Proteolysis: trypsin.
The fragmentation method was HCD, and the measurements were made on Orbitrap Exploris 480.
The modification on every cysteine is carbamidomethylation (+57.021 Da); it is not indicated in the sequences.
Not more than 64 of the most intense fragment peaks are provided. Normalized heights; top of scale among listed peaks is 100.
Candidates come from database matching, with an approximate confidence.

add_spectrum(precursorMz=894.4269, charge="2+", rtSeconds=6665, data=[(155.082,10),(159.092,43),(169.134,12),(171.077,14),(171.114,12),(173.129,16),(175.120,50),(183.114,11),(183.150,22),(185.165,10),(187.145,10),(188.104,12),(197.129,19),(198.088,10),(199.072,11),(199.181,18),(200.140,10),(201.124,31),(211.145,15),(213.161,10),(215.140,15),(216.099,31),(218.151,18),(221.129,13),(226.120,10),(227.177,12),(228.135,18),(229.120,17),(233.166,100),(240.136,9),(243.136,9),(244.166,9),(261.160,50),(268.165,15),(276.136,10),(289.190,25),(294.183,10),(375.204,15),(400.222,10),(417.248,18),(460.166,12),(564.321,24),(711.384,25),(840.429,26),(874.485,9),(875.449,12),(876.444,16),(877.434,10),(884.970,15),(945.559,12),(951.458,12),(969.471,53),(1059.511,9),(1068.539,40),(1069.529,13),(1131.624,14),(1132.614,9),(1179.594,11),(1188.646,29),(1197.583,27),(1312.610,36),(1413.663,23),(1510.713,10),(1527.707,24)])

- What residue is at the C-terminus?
  Lysine (K).

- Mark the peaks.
  188.104 (internal NT-CO), 198.088 (internal NT-H2O), 200.140 (y2-H2O+), 201.124 (y2-NH3+), 216.099 (internal NT), 218.151 (y2+), 228.135 (internal LN), 229.120 (internal EV), 233.166 (a2+), 261.160 (b2+), 276.136 (internal FQ), 289.190 (y3+), 375.204 (b3+), 400.222 (y4-NH3+), 417.248 (y4+), 460.166 (internal NTDE), 564.321 (y5+), 711.384 (y6+), 840.429 (y7+), 951.458 (y8-H2O+), 969.471 (y8+), 1068.539 (y9+), 1197.583 (y10+), 1312.610 (y11+), 1413.663 (y12+), 1527.707 (y13+)

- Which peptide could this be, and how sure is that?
  1) FLNTDEVEEFFQAAK (99%)